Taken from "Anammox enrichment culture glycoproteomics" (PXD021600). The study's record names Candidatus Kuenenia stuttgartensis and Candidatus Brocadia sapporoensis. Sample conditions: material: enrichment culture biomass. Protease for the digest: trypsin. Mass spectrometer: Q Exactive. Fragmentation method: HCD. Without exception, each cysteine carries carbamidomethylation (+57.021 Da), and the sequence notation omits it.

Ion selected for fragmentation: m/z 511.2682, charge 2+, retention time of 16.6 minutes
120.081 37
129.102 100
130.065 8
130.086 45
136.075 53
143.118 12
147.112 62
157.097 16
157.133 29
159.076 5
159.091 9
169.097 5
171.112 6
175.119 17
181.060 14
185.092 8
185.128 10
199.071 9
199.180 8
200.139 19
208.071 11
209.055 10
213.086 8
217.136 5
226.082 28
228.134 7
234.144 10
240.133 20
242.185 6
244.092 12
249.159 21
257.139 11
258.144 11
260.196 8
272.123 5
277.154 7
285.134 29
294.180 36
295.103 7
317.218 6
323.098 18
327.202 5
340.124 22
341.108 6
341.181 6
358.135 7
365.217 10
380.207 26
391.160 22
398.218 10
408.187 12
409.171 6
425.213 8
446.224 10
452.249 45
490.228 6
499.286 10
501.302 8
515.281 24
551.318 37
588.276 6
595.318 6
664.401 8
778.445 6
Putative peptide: ENNIVSAFK
How sure: 99%
Runners-up: none close
Mods: none | Formula: C45H72N12O15 | Error: -2.1 ppm | Share of listed intensity explained: 48% | Bond coverage: 7 of 8 | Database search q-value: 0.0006 | Residues whose order the peaks leave open: E1-N2
Fragment assignments:
120.081 37 "Imm-F"
129.102 100 "y1-H2O"
130.065 8 "n/a"
130.086 45 "y1-NH3"
136.075 53 "n/a"
143.118 12 "n/a"
147.112 62 "y1"
157.097 16 "n/a"
157.133 29 "n/a"
159.076 5 "n/a"
159.091 9 "n/a"
169.097 5 "n/a"
171.112 6 "n/a"
175.119 17 "n/a"
181.060 14 "n/a"
185.092 8 "n/a"
185.128 10 "n/a"
199.071 9 "n/a"
199.180 8 "n/a"
200.139 19 "n/a"
208.071 11 "n/a"
209.055 10 "n/a"
213.086 8 "n/a"
217.136 5 "n/a"
226.082 28 "b2-H2O"
228.134 7 "n/a"
234.144 10 "n/a"
240.133 20 "internal VSA-H2O"
242.185 6 "n/a"
244.092 12 "b2"
249.159 21 "n/a"
257.139 11 "n/a"
258.144 11 "internal VSA"
260.196 8 "n/a"
272.123 5 "n/a"
277.154 7 "y2-NH3"
285.134 29 "n/a"
294.180 36 "y2"
295.103 7 "n/a"
317.218 6 "n/a"
323.098 18 "n/a"
327.202 5 "internal NIV"
340.124 22 "b3-H2O"
341.108 6 "b3-NH3"
341.181 6 "n/a"
358.135 7 "b3"
365.217 10 "y3"
380.207 26 "n/a"
391.160 22 "n/a"
398.218 10 "n/a"
408.187 12 "n/a"
409.171 6 "n/a"
425.213 8 "n/a"
446.224 10 "n/a"
452.249 45 "y4"
490.228 6 "n/a"
499.286 10 "n/a"
501.302 8 "n/a"
515.281 24 "n/a"
551.318 37 "y5"
588.276 6 "n/a"
595.318 6 "n/a"
664.401 8 "y6"
778.445 6 "y7"